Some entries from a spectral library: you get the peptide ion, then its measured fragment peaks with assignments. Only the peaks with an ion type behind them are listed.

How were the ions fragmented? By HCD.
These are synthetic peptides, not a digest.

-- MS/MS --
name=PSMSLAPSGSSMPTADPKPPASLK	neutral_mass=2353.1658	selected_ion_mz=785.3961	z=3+
Peak | Product m/z | Relative intensity | label
1 | 129.102 | 57 | y1-H2O
2 | 147.113 | 24 | y1
3 | 157.097 | 33 | a2
4 | 167.081 | 45 | b2-H2O
5 | 185.092 | 92 | b2
6 | 226.155 | 57 | int(PK)
7 | 298.122 | 91 | b3-H2O
8 | 316.132 | 58 | b3
9 | 329.145 | 26 | int(PSGS)
10 | 375.169 | 20 | a4
11 | 385.174 | 25 | int(PTAD)
12 | 403.164 | 98 | b4
13 | 403.200 | 26 | int(MSLA)
14 | 419.263 | 116 | y8^2+
15 | 438.234 | 27 | int(DPKP)
16 | 488.253 | 60 | a5
17 | 498.238 | 105 | b5-H2O
18 | 516.249 | 114 | b5
19 | 547.217 | 78 | int(PSGSSM)
20 | 559.291 | 85 | a6
21 | 569.275 | 138 | b6-H2O
22 | 587.285 | 255 | b6
23 | 611.345 | 129 | y12^2+
24 | 612.372 | 256 | y6
25 | 779.393 | 32 | precursor-H2O^3+
26 | 792.409 | 31 | y16^2+
27 | 792.908 | 37 | y16^2+ 13C
28 | 835.925 | 48 | y17^2+
29 | 837.519 | 455 | y8
30 | 875.445 | 62 | y18-H2O^2+
31 | 884.451 | 1000 | y18^2+
32 | 910.966 | 23 | y19-H2O^2+
33 | 919.970 | 309 | y19^2+
34 | 952.547 | 45 | y9
35 | 976.510 | 48 | y20^2+
36 | 984.445 | 26 | b11-H2O
37 | 1020.029 | 58 | y21^2+
38 | 1023.591 | 24 | y10
39 | 1133.501 | 26 | b12
40 | 1221.684 | 241 | y12
41 | 1517.660 | 38 | b16
Reliability: confident, 99%